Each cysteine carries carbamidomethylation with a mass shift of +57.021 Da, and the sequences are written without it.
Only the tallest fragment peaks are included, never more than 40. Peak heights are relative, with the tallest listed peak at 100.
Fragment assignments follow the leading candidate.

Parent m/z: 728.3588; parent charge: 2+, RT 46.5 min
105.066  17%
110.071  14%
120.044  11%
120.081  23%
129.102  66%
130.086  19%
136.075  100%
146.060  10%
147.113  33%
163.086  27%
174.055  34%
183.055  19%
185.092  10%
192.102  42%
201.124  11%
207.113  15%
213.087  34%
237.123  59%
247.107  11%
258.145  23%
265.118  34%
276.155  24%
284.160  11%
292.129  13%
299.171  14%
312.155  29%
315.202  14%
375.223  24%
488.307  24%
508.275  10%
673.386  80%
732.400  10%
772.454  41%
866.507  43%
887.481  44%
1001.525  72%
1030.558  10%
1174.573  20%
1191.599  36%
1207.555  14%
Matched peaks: [(136.08, "imm Y"), (673.39, "y6"), (1001.53, "y9"), (129.10, "y1-H2O"), (237.12, "a2"), (887.48, "y8"), (772.45, "y7"), (1191.60, "y10"), (265.12, "b2"), (147.11, "y1"), (276.16, "y2"), (375.22, "y3"), (488.31, "y4"), (258.15, "y2-H2O"), (1174.57, "y10-NH3"), (130.09, "y1-NH3"), (299.17, "internal GQL"), (292.13, "internal TW[+3.9949]"), (247.11, "b2-H2O")]
Plausible peptides:
* YTW[+3.9949]NDVGQLVEK | highly likely
Chemical formula: C65H98N16O22
Monoisotopic mass: 1454.7042 Da
Error: -0.8 ppm
Intensity explained: 64%
Protein match: Glycogen debranching enzyme (AGL, P35573)
Species: Homo sapiens
Order not shown by the fragments: Y1-T2, G7-Q8

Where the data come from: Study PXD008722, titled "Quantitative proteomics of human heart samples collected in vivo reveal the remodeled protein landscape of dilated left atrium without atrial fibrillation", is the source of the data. Material from Homo sapiens was analysed. Sample conditions: material: right atrium biopsy; clinical group: mitral valve regurgitation; fraction: 4. Cleaved with trypsin. The instrument was Q Exactive, and the fragmentation method was HCD.